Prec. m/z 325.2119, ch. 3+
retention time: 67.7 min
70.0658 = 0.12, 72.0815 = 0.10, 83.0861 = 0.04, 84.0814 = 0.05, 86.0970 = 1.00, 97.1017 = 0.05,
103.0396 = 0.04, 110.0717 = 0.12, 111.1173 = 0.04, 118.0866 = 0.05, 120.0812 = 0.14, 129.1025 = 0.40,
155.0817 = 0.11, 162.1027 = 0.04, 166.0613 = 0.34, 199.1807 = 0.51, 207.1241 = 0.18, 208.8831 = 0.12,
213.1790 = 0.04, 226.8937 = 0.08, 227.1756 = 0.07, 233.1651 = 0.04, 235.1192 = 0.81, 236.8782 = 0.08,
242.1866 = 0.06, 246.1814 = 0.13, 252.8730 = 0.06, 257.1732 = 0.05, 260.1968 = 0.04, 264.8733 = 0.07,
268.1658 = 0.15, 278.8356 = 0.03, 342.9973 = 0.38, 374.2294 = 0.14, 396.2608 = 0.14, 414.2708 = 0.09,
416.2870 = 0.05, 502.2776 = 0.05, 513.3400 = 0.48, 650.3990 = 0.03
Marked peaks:
- 70.0658: immonium P
- 72.0815: immonium V
- 84.0814: immonium K-NH3
- 86.0970: immonium L/I
- 110.0717: immonium H
- 118.0866: y1
- 155.0817: internal-PG
- 199.1807: a2
- 207.1241: internal-PH-CO
- 227.1756: b2
- 235.1192: internal-PH
- 242.1866: internal-LK
- 246.1814: y2
- 257.1732: y5²⁺
- 268.1658: internal-PGL
- 374.2294: y7²⁺
- 396.2608: internal-PGLK
- 416.2870: y4
- 502.2776: internal-PHPGL
- 513.3400: y5
- 650.3990: y6
Proposed sequence: LLPHPGLKV
Probability: 0.99
Modified residues: none; Calculated mass: 972.6120 Da; Mass error: +1.9 ppm; Explained intensity: 68%; Cleavages seen: 6 of 8; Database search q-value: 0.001; Measured neutral mass: 972.614 Da; Order not fixed by the main ion series: G6-L7

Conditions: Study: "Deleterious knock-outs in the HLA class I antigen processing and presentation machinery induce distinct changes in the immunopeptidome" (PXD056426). The specimen is from Homo sapiens. Sample details: strain: HAP1; material: cultured cells; extract: HLA class I immunopeptides (W6/32 immunoprecipitation). The spectra come from peptides that were not subjected to protease digestion. Fragmentation: HCD; instrument: Q Exactive HF.